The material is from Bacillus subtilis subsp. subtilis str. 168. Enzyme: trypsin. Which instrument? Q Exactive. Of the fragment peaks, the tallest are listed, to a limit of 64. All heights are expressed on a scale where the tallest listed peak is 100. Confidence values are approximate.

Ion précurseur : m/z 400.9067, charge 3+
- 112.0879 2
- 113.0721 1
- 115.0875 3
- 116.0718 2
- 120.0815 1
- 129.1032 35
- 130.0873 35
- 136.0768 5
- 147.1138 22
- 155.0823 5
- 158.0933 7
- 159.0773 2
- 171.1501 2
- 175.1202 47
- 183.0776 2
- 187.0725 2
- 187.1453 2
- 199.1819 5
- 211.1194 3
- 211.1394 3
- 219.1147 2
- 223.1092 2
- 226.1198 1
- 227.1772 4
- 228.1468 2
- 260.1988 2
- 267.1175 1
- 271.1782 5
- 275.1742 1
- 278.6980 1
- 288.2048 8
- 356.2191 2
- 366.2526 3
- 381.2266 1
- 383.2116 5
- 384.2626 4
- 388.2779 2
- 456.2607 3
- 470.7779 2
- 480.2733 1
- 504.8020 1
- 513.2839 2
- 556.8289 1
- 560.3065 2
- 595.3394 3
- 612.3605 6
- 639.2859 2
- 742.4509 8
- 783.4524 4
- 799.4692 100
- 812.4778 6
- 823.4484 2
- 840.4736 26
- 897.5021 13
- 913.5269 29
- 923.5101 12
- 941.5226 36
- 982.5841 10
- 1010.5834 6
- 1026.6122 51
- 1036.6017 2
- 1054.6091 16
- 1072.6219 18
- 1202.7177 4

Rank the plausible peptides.
ARIDRVETLK (99%)

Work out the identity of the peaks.
y1: 147.1138
y2: 260.1988
b2: 228.1468
b4: 456.2607
b5: 612.3605
b6(2+): 356.2191
b7: 840.4736
b8: 941.5226
b9: 1054.6091
y1-H2O: 129.1032
y1-NH3: 130.0873
y9-NH3(2+): 556.8289
b2-NH3: 211.1194
b5-NH3: 595.3394
b7-NH3: 823.4484
b8-H2O: 923.5101
b9-H2O: 1036.6017
a7: 812.4778
a8: 913.5269
a9: 1026.6122
imm R-NH3: 112.0879

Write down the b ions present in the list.
b2, b4, b5, b6, b7, b8 and b9.

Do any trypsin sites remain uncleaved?
Yes: after R2 and R5 (2 in all).